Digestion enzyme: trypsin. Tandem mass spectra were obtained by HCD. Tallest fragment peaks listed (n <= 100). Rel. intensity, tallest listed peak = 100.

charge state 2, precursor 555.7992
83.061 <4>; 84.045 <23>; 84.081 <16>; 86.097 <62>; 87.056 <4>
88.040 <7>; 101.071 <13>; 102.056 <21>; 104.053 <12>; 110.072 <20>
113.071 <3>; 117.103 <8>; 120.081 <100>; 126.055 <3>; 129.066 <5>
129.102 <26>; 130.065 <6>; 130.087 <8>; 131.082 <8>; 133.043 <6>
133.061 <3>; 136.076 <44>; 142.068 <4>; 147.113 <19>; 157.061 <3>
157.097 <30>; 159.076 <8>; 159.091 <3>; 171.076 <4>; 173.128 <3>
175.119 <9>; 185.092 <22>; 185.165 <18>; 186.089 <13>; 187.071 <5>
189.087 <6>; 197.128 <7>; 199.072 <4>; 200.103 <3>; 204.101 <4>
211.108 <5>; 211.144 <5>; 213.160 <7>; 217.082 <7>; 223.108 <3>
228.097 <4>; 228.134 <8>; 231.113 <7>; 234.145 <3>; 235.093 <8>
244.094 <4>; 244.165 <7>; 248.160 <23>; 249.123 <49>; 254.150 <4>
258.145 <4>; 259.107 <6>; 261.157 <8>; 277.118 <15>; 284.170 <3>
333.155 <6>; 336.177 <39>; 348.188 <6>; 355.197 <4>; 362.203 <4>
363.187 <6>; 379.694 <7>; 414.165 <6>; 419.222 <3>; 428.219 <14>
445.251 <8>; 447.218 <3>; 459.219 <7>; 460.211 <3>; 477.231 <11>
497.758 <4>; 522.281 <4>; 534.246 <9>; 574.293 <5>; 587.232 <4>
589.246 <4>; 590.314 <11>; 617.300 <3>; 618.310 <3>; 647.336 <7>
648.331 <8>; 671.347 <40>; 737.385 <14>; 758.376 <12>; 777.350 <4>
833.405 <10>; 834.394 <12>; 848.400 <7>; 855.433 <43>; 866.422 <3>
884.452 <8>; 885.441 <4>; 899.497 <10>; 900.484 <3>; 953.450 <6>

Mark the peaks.
175.12 y1, 445.25 y4, 574.29 y5, 671.35 y6, 336.18 y6²⁺, 758.38 y7, 379.69 y7²⁺, 855.43 y8, 428.22 y8²⁺, 157.10 b2, 737.39 b8, 648.33 b7-H2O, 129.10 a2, 254.15 GVP internal, 84.05 imm E-H2O, 101.07 imm Q, 102.06 imm E

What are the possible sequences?
VGVPSPEAQAR
Probability: 99%
Apparently also in the isolation window: FEGEGLDNTK, charge 2, m/z 555.26; its peaks: 147.11 y1, 248.16 y2, 277.12 b2, 362.20 y3, 477.23 y4, 590.31 y5, 647.34 y6, 833.41 y8